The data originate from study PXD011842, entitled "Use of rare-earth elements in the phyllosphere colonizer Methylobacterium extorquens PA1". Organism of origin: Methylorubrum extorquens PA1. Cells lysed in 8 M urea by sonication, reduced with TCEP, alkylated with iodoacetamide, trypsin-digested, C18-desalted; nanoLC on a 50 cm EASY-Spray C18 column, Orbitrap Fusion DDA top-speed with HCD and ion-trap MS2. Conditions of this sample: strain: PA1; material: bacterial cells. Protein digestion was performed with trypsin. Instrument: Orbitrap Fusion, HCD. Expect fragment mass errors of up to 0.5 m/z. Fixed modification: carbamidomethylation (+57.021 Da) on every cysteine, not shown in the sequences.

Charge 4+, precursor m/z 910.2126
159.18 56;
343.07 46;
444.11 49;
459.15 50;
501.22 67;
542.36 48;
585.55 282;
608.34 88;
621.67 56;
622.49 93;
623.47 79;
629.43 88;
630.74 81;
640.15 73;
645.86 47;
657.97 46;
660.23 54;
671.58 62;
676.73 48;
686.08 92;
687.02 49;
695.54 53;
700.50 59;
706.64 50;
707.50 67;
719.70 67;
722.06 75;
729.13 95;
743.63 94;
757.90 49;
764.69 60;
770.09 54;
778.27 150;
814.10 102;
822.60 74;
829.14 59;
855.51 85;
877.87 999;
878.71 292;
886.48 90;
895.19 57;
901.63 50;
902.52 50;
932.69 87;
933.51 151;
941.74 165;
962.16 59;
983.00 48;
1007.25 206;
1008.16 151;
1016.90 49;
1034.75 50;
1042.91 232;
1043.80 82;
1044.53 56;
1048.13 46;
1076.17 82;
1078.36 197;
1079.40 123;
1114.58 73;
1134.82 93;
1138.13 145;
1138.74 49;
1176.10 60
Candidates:
- LNDAGVWHYWQIAAMQPEDVAKLDADLKLNGR 99%
Elemental formula: C163H249N45O48S
Calculated mass: 3636.8147 Da
Share of listed intensity explained: 45%
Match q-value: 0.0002
From protein: Small ribosomal subunit protein uS2 (rpsB, A9W4G3)
Residues: 305-336
Protein's organism: Methylorubrum extorquens
Observed mass: 3636.821 Da
Fragment matches: 159.18 Imm-W, 343.07 b3+, 459.15 y4+, 585.55 y16+++, 686.08 b11++, 700.50 y6+, 778.27 b13++, 829.14 y15++, 877.87 y16++, 886.48 y8+, 932.69 y17-H2O++, 941.74 y17++, 1007.25 y18++, 1042.91 y19++, 1078.36 y20++, 1114.58 y10+, 1134.82 y21++